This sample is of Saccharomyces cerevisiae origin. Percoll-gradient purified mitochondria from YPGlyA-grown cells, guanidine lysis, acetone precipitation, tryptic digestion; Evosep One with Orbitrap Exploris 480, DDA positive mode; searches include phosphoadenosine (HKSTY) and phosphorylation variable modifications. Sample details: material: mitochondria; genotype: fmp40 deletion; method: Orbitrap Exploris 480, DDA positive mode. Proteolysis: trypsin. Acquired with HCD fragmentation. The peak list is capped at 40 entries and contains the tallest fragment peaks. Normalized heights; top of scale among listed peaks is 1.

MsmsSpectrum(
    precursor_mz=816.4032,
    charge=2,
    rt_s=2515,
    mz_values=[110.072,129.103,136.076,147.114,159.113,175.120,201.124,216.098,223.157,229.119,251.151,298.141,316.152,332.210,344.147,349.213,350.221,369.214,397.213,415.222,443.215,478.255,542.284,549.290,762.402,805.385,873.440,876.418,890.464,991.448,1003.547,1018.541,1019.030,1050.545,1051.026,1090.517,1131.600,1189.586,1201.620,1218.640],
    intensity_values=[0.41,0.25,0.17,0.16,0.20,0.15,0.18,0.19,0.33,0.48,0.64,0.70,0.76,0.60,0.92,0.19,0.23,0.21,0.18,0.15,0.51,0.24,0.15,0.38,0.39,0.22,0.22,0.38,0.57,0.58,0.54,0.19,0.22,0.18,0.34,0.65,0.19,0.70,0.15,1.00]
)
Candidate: DDLVVVDANSGGSLDR - 90%
Chemical formula: C66H110N20O28
Monoisotopic mass: 1630.7798 Da
Error: +7.4 ppm
Backbone bonds with an ion: 7 of 15
Precursor neutral mass: 1630.792 Da
Order not fixed by the main ion series: D1-L3, N9-D15
What each peak is: 175.120 (y1), 316.152 (a3), 344.147 (b3), 415.222 (a4), 443.215 (b4), 542.284 (b5), 805.385 (y8), 876.418 (y9), 991.448 (y10), 1090.517 (y11), 1189.586 (y12)